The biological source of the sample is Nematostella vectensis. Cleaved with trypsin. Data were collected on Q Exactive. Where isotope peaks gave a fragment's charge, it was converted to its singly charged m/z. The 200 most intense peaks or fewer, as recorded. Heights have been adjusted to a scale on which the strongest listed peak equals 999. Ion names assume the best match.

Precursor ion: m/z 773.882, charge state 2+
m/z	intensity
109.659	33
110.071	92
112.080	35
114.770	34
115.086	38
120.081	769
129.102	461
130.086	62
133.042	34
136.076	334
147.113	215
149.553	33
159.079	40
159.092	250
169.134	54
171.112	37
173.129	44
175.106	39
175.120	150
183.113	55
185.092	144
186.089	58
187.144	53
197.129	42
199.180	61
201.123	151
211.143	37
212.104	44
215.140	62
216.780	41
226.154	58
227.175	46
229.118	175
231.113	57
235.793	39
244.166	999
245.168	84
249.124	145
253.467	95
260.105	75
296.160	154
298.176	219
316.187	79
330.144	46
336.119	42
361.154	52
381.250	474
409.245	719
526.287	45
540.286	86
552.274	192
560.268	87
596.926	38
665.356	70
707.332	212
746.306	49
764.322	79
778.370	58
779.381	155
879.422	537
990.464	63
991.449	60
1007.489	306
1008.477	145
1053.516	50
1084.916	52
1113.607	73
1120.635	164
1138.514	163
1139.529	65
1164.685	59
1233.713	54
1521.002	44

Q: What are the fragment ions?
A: 147.113: y1 +K, 244.166: y2 +P, 560.268: y5 +NSD, 707.332: y6 +F, 778.370: y7 +A, 879.422: y8 +T, 1007.489: y9 +Q, 1138.514: y10 +M, 296.160: b3 +(-17.03)-QLA, 409.245: b4 +L, 540.286: b5 +M, 129.102: y1-H2O, 130.086: y1-NH3, 226.154: y2-H2O, 990.464: y9-NH3, 197.129: a2, 381.250: a4, 260.105: MQ internal, 361.154: MQT internal, 120.081: imm. F, 245.168: y2 13C

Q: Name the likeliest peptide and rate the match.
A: (-17.03)-QLALMQTAFNSDPK
Confidence in the match: high, 99%

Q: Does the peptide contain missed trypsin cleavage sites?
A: None.